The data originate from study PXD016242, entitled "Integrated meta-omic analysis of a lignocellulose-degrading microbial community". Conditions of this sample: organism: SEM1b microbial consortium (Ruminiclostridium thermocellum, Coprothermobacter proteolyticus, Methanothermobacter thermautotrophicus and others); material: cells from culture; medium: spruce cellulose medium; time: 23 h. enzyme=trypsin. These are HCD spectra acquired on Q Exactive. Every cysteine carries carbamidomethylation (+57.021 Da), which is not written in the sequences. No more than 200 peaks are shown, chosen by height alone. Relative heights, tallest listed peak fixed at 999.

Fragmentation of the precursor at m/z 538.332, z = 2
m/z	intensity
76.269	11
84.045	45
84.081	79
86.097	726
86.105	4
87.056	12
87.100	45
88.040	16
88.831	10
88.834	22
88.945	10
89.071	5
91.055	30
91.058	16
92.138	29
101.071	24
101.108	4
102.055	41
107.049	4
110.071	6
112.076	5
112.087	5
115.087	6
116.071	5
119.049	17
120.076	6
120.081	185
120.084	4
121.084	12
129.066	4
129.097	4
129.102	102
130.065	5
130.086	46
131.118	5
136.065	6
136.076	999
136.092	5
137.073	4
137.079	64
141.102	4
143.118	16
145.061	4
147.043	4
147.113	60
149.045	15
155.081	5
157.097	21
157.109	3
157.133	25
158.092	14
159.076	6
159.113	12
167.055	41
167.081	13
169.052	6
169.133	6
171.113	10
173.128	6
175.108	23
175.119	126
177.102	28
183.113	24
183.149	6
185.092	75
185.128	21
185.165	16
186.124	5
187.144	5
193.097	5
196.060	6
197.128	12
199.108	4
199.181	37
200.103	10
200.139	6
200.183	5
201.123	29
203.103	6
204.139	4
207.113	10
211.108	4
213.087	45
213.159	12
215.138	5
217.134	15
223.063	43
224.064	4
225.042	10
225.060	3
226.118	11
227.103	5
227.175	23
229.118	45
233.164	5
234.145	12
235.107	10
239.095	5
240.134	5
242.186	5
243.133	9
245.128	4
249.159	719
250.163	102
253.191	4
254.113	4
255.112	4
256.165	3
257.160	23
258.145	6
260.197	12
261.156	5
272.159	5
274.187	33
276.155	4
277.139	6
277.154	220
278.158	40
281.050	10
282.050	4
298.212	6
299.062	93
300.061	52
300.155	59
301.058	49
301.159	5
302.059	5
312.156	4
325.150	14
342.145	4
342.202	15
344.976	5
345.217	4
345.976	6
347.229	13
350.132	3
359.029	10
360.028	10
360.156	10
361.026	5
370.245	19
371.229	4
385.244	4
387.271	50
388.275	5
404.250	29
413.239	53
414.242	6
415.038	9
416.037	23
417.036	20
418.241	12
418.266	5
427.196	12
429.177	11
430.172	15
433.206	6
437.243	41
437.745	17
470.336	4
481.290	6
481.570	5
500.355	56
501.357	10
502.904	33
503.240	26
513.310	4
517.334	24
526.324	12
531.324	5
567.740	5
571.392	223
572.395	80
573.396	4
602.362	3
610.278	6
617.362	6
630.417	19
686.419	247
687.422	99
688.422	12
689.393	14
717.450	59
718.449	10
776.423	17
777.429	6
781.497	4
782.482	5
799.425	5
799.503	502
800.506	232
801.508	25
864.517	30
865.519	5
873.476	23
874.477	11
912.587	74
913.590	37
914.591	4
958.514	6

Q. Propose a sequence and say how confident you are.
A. YLLDALLVR (prob. 99%)

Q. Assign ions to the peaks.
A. 86.097 immonium L/I, 87.100 immonium L/I iso1, 88.040 immonium D, 112.087 immonium R-NH3, 136.076 immonium Y, 137.079 immonium Y iso1, 157.109 y1-H2O, 157.133 int(AL-CO), 158.092 y1-NH3, 175.119 y1, 185.128 int(AL), 185.165 int(LV-CO), 199.181 int(LL-CO), 200.183 int(LL-CO) iso1, 201.123 int(LD-CO), 213.159 int(LV), 227.175 int(LL), 229.118 int(LD), 249.159 a2, 250.163 a2 iso1, 257.160 y2-NH3, 274.187 y2, 277.154 b2, 278.158 b2 iso1, 298.212 int(ALL), 300.155 int(LDA), 301.159 int(LDA) iso1, 342.202 int(LLD), 370.245 y3-NH3, 387.271 y3, 388.275 y3 iso1, 413.239 int(LLDA), 414.242 int(LLDA) iso1, 500.355 y4, 501.357 y4 iso1, 571.392 y5, 572.395 y5 iso1, 573.396 y5 iso2, 686.419 y6, 687.422 y6 iso1, 688.422 y6 iso2, 689.393 b6, 781.497 y7-H2O, 782.482 y7-NH3, 799.503 y7, 800.506 y7 iso1, 801.508 y7 iso2, 912.587 y8, 913.590 y8 iso1, 914.591 y8 iso2